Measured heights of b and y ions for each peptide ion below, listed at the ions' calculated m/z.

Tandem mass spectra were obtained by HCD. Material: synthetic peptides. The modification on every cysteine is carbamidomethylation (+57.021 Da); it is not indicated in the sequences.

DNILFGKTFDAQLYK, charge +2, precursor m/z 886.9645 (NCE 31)
#1 [147.11, 220] y1
#2 [310.18, 529] y2
#3 [423.26, 280] y3
#4 [551.32, 180] y4
#5 [585.81, 50] y10++
#6 [622.36, 430] y5
#7 [659.35, 100] y11++
#8 [660.34, 10] b6
#9 [675.84, 20] b12++
#10 [715.89, 80] y12++
#11 [737.38, 250] y6
#12 [788.43, 110] b7
#13 [829.45, 30] y14++
#14 [884.45, 460] y7
#15 [889.48, 20] b8
#16 [985.50, 999] y8
#17 [1151.57, 30] b10
#18 [1170.62, 30] y10
#19 [1350.67, 30] b12
#20 [1463.75, 30] b13

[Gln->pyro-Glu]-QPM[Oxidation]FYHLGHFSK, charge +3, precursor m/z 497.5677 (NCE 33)
#1 [147.11, 609] y1
#2 [209.09, 619] b2
#3 [234.14, 509] y2
#4 [259.64, 100] y4++
#5 [288.15, 100] y5++
#6 [344.69, 150] y6++
#7 [356.13, 949] b3
#8 [381.21, 400] y3
#9 [413.22, 999] y7++
#10 [494.75, 659] y8++
#11 [503.20, 60] b4
#12 [518.27, 120] y4
#13 [555.74, 40] b9++
#14 [568.29, 699] y9++
#15 [575.29, 739] y5
#16 [641.81, 390] y10++
#17 [688.38, 629] y6
#18 [803.32, 50] b6
#19 [825.44, 300] y7
#20 [988.50, 90] y8

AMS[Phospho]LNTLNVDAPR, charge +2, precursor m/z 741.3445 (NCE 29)
#1 [175.12, 250] y1
#2 [203.08, 80] b2
#3 [272.17, 280] y2
#4 [343.21, 430] y3
#5 [370.08, 130] b3
#6 [458.24, 350] y4
#7 [557.30, 290] y5
#8 [671.35, 999] y6
#9 [784.43, 539] y7
#10 [885.48, 829] y8
#11 [999.52, 979] y9
#12 [1112.61, 110] y10
#13 [1279.60, 80] y11

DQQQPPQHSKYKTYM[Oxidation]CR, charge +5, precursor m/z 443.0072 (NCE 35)
#1 [175.12, 190] y1
#2 [244.09, 579] b2
#3 [292.14, 140] y6+++
#4 [323.13, 40] y4++
#5 [335.15, 150] y2
#6 [372.15, 420] b3
#7 [373.65, 30] y5++
#8 [437.70, 110] y6++
#9 [463.88, 170] y10+++
#10 [480.22, 80] b8++
#11 [482.18, 160] y3
#12 [489.24, 40] b12+++
#13 [500.21, 120] b4
#14 [506.57, 70] y11+++
#15 [519.23, 100] y7++
#16 [538.92, 999] y12+++
#17 [571.27, 450] y13+++
#18 [583.28, 80] y8++
#19 [626.79, 190] y9++
#20 [645.25, 170] y4
#21 [695.32, 360] y10++
#22 [746.30, 300] y5
#23 [759.35, 60] y11++
#24 [807.88, 90] y12++
#25 [874.39, 50] y6
#26 [1037.45, 40] y7
#27 [1165.55, 20] y8

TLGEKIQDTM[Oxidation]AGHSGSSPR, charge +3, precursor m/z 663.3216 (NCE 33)
#1 [175.12, 143] y1
#2 [215.14, 619] b2
#3 [272.16, 143] b3
#4 [364.18, 285] y7++
#5 [392.69, 143] y8++
#6 [401.20, 143] b4
#7 [501.72, 95] y10++
#8 [503.26, 523] y5
#9 [529.30, 95] b5
#10 [552.25, 476] y11++
#11 [590.29, 999] y6
#12 [609.76, 143] y12++
#13 [673.79, 428] y13++
#14 [727.35, 285] y7
#15 [730.33, 571] y14++
#16 [784.37, 476] y8
#17 [794.38, 380] y15++
#18 [855.41, 951] y9
#19 [885.47, 285] b8
#20 [887.41, 619] y17++

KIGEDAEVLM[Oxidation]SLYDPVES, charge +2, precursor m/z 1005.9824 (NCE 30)
#1 [106.05, 20] y1
#2 [235.09, 120] y2
#3 [242.19, 30] b2
#4 [334.16, 60] y3
#5 [428.25, 30] b4
#6 [431.21, 999] y4
#7 [543.28, 80] b5
#8 [546.24, 250] y5
#9 [551.78, 80] b10++
#10 [595.29, 130] b11++
#11 [614.31, 70] b6
#12 [651.83, 40] b12++
#13 [709.30, 40] y6
#14 [743.36, 230] b7
#15 [790.88, 60] b14++
#16 [839.41, 60] b15++
#17 [842.43, 440] b8
#18 [888.94, 50] b16++
#19 [955.51, 250] b9
#20 [1102.54, 170] b10
#21 [1189.58, 90] b11
#22 [1302.66, 170] b12
#23 [1465.72, 80] b13
#24 [1580.75, 120] b14

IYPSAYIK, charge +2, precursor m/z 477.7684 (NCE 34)
#1 [147.11, 110] y1
#2 [260.20, 100] y2
#3 [277.15, 120] b2
#4 [339.69, 410] y6++
#5 [421.23, 10] y7++
#6 [423.26, 120] y3
#7 [494.30, 120] y4
#8 [532.28, 160] b5
#9 [581.33, 280] y5
#10 [678.38, 999] y6
#11 [841.45, 60] y7

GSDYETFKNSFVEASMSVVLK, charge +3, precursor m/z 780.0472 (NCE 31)
#1 [145.06, 40] b2
#2 [147.11, 250] y1
#3 [260.09, 140] b3
#4 [260.20, 210] y2
#5 [359.27, 250] y3
#6 [458.33, 100] y4
#7 [545.37, 330] y5
#8 [552.19, 110] b5
#9 [565.24, 40] b10++
#10 [676.41, 250] y6
#11 [763.44, 759] y7
#12 [769.92, 110] y14++
#13 [834.48, 759] y8
#14 [843.45, 40] y15++
#15 [893.97, 50] y16++
#16 [958.50, 100] y17++
#17 [963.52, 999] y9
#18 [1062.59, 420] y10
#19 [1129.48, 130] b10
#20 [1209.65, 40] y11
#21 [1276.55, 220] b11
#22 [1296.69, 40] y12

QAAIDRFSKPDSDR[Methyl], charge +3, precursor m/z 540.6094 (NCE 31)
#1 [189.13, 250] y1
#2 [200.10, 80] b2
#3 [271.14, 40] b3
#4 [302.14, 549] y5++
#5 [366.19, 40] y6++
#6 [391.19, 300] y3
#7 [483.24, 10] y8++
#8 [506.22, 200] y4
#9 [561.29, 180] y9++
#10 [603.27, 999] y5
#11 [618.80, 200] y10++
#12 [675.34, 250] y11++
#13 [710.86, 969] y12++
#14 [716.35, 30] b13++
#15 [731.37, 50] y6
#16 [746.38, 340] y13++
#17 [802.42, 30] b7
#18 [889.45, 80] b8
#19 [965.47, 40] y8
#20 [1017.55, 40] b9

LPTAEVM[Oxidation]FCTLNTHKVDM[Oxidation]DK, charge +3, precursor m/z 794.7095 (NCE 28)
#1 [147.11, 250] y1
#2 [211.14, 416] b2
#3 [312.19, 166] b3
#4 [383.23, 83] b4
#5 [409.18, 250] y3
#6 [495.24, 83] y8++
#7 [512.27, 83] b5
#8 [608.80, 83] y10++
#9 [739.34, 83] y12++
#10 [751.37, 500] y6
#11 [812.88, 333] y13++
#12 [886.39, 583] y14++
#13 [935.93, 666] y15++
#14 [987.48, 83] b17++
#15 [1000.45, 416] y16++
#16 [1035.97, 583] y17++
#17 [1086.49, 999] y18++
#18 [1103.52, 250] y9

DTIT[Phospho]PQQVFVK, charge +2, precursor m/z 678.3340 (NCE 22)
#1 [147.11, 250] y1
#2 [217.08, 180] b2
#3 [246.18, 90] y2
#4 [330.17, 120] b3
#5 [393.25, 330] y3
#6 [423.25, 70] y7++
#7 [492.32, 170] y4
#8 [511.18, 150] b4
#9 [570.30, 460] y9++
#10 [620.82, 210] y10++
#11 [845.49, 999] y7
#12 [1026.50, 480] y8
#13 [1139.59, 150] y9
#14 [1209.56, 110] b10

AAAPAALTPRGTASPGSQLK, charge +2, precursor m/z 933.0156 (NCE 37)
#1 [143.08, 679] b2
#2 [147.11, 509] y1
#3 [214.12, 360] b3
#4 [260.20, 549] y2
#5 [311.17, 500] b4
#6 [382.21, 410] b5
#7 [388.26, 90] y3
#8 [453.25, 350] b6
#9 [475.29, 180] y4
#10 [489.28, 40] b11++
#11 [532.31, 70] y5
#12 [566.33, 120] b7
#13 [599.83, 80] y12++
#14 [629.36, 779] y6
#15 [650.35, 50] y13++
#16 [667.38, 80] b8
#17 [706.90, 50] y14++
#18 [716.39, 160] y7
#19 [742.41, 110] y15++
#20 [787.43, 50] y8
#21 [826.46, 999] y17++
#22 [861.98, 290] y18++
#23 [897.50, 50] y19++
#24 [920.53, 60] b10
#25 [945.50, 80] y10
#26 [1078.60, 70] b12
#27 [1149.64, 150] b13
#28 [1198.65, 599] y12
#29 [1236.67, 709] b14
#30 [1299.70, 350] y13
#31 [1390.74, 170] b16
#32 [1412.79, 310] y14
#33 [1477.78, 260] b17
#34 [1483.82, 280] y15
#35 [1554.86, 160] y16
#36 [1605.83, 200] b18
#37 [1651.91, 320] y17
#38 [1718.92, 40] b19

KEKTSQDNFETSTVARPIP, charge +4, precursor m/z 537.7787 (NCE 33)
#1 [116.07, 949] y1
#2 [258.14, 60] b2
#3 [386.24, 40] b3
#4 [409.21, 40] b7++
#5 [466.23, 180] b8++
#6 [482.31, 100] y4
#7 [539.76, 280] b9++
#8 [553.35, 999] y5
#9 [604.28, 310] b10++
#10 [608.30, 70] b16+++
#11 [640.65, 50] b17+++
#12 [652.41, 509] y6
#13 [654.81, 120] b11++
#14 [702.38, 40] b6
#15 [753.46, 260] y7
#16 [817.41, 70] b7
#17 [840.49, 140] y8
#18 [931.45, 70] b8
#19 [941.54, 40] y9
#20 [1078.52, 40] b9